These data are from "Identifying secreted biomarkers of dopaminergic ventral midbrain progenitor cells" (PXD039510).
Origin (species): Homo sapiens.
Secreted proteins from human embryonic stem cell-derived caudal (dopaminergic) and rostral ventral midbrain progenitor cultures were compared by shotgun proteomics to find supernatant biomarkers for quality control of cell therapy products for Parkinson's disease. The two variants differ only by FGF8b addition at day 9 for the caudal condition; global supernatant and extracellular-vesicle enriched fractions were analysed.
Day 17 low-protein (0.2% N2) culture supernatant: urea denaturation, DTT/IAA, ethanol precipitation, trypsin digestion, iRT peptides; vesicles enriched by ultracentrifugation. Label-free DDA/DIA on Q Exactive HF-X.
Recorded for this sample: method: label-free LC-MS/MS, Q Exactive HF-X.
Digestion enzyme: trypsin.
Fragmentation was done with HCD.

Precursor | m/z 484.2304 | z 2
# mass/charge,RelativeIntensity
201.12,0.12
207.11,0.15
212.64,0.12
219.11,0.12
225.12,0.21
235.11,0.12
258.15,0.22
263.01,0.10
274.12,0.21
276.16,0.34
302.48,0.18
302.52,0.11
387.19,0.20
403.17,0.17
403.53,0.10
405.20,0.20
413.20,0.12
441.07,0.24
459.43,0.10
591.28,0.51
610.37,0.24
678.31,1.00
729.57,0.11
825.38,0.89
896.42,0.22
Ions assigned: 276.16: y(2), 405.20: y(3), 591.28: y(4), 678.31: y(5), 825.38: y(6), 413.20: y(6)(2+), 896.42: y(7), 258.15: y(2)-18, 387.19: y(3)-18, 207.11: int. FS-28, 219.11: int. AF, 235.11: int. FS, 274.12: int. SW
Ranked matches:
1. AAFSWEEK (confidence 0.99)
Modifications: none | Theoretical neutral mass: 966.4447 Da | Backbone bonds with an ion: 6 of 7 | From protein: Hemopexin (HPX, P02790) | Residues: 310-317 | Residues whose order the peaks leave open: E7-K8